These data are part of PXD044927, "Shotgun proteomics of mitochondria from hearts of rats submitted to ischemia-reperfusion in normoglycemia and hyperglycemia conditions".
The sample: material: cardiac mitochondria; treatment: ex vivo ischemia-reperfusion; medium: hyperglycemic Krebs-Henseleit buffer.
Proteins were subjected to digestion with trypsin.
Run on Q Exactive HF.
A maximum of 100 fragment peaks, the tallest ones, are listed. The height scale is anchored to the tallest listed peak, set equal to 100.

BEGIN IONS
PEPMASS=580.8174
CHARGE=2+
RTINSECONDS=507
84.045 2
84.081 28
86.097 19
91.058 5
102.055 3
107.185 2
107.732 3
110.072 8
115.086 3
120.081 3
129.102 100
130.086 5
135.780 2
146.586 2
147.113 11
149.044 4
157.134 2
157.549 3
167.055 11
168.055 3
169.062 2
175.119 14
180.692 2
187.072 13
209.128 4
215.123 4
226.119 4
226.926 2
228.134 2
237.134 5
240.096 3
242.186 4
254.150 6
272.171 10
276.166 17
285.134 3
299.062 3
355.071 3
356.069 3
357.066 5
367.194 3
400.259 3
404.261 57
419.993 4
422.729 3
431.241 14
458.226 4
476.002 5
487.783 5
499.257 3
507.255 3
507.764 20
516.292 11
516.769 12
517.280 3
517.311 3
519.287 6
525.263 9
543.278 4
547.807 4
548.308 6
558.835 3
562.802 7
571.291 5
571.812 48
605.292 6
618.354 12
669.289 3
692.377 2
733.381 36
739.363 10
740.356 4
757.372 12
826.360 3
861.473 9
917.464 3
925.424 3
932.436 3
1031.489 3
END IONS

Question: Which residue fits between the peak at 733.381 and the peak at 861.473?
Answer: A difference of 128.092 is observed; it matches lysine (K), residue mass 128.095.

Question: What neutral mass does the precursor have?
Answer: Using (m/z − 1.00728) × 2, the mass is 1159.620 Da.

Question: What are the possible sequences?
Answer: EGLKDVDTRK (confidence 99%)

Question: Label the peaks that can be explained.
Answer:
  129.10 y1-H2O
  404.26 y3
  571.81 prec-H2O++
  733.38 y6
  84.08 immonium K-NH3
  507.76 b9++
  86.10 immonium L/I
  431.24 y7++
  187.07 b2
  757.37 b7
  618.35 y5
  516.29 y9++
  147.11 y1
  739.36 b7-H2O
  525.26 b5-H2O
  861.47 y7
  519.29 y4
  487.78 y8++
  130.09 y1-NH3
  242.19 internal LK
  543.28 b5
  458.23 internal KDVD
  102.06 a1
  422.73 y7-NH3++
  367.19 y6++
  84.05 immonium E-H2O
  169.06 b2-H2O

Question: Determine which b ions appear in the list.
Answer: b2, b5, b7 and b9.

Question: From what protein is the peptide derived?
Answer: Iron-sulfur clusters transporter ABCB7, mitochondrial (Abcb7, Q704E8), residues 110 to 119.

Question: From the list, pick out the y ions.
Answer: y1, y3, y4, y5, y6, y7, y8 and y9.

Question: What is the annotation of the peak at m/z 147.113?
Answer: The signal at m/z 147.113 is annotated y1: the last residue (K), charge 1+.